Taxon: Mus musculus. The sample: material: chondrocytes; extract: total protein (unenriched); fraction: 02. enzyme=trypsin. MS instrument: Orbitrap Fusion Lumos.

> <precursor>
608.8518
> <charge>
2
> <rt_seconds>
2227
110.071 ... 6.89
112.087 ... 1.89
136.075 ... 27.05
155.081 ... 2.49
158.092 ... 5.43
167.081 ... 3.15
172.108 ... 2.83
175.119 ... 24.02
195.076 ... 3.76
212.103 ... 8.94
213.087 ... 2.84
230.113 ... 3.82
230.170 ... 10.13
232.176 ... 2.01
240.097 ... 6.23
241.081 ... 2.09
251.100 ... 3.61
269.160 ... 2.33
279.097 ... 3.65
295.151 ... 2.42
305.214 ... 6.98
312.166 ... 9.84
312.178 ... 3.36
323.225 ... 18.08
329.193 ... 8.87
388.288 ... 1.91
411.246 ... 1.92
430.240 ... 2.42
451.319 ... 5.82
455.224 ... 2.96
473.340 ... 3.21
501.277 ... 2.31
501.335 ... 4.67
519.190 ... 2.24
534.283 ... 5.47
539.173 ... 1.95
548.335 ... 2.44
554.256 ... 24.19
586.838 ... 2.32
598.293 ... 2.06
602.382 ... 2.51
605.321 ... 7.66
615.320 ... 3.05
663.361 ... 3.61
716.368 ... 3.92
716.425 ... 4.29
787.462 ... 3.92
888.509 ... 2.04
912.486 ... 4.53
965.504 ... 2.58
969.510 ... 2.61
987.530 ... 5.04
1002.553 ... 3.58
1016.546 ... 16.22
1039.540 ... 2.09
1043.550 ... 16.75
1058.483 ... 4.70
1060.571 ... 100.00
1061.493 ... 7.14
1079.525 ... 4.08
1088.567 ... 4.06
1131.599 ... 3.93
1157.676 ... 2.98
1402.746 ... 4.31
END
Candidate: [+304.2071]-PVTNATPGR - 0.99
Modified residues: a TMTpro tag on the N-terminus
Calculated mass: 1215.6896 Da
Mass error: -0.5 ppm
Intensity explained: 20%
Backbone bonds with an ion: 6 of 8
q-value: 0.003
Residues the ladder does not order: P1-V2, P7-G8
Assigned peaks: {"112.087": "R-NH3 immonium", "158.092": "y1-NH3", "175.119": "y1", "305.214": "cleaved tag", "312.166": "y3-NH3", "329.193": "y3", "430.240": "y4", "473.340": "a2", "501.277": "y5", "501.335": "b2", "598.293": "y6-NH3", "602.382": "b3", "615.320": "y6", "716.368": "y7", "716.425": "b4", "787.462": "b5", "888.509": "b6"}